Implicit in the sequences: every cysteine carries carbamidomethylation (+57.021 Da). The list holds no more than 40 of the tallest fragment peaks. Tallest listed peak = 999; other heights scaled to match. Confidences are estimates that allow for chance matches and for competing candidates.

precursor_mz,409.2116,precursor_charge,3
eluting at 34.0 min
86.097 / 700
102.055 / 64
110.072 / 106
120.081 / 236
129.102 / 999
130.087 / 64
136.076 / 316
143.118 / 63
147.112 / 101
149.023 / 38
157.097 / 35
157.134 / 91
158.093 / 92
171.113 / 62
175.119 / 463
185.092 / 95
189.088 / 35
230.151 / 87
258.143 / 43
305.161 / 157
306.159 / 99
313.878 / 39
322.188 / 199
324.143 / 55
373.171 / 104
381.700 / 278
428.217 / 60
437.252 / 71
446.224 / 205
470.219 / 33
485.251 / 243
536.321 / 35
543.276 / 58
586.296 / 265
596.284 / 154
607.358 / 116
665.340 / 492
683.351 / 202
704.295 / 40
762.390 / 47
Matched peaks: 175.119: y(1), 322.188: y(2), 485.251: y(3), 586.296: y(4), 683.351: y(5), 230.151: b(2), 446.224: b(4), 543.276: b(5), 158.093: y(1)-NH3, 305.161: y(2)-NH3, 665.340: y(5)-H2O, 762.390: y(6)-H2O, 381.700: y(6)-H2O 2+, 428.217: b(4)-H2O, 157.097: int. SP-CO, 185.092: int. SP, 258.143: int. KE, 102.055: E immonium, 120.081: F immonium, 136.076: Y immonium
Ranking: {"TKESPPTYFR": "98%"}
Matched intensity: 55%
Bond coverage: 7 of 9

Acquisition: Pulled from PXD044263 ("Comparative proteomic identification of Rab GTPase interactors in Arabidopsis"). Taxonomy: Arabidopsis thaliana. The sample: strain: Col-0; material: roots; treatment: naphthyl acetic acid; dose: 5 µM; time: 3 days after treatment (17 days growth); medium: 0.3x Murashige and Skoog, 1% sucrose, liquid; extract: anti-GFP co-immunoprecipitation of crosslinked microsomes. Protease: trypsin. Instrument of acquisition: Q Exactive.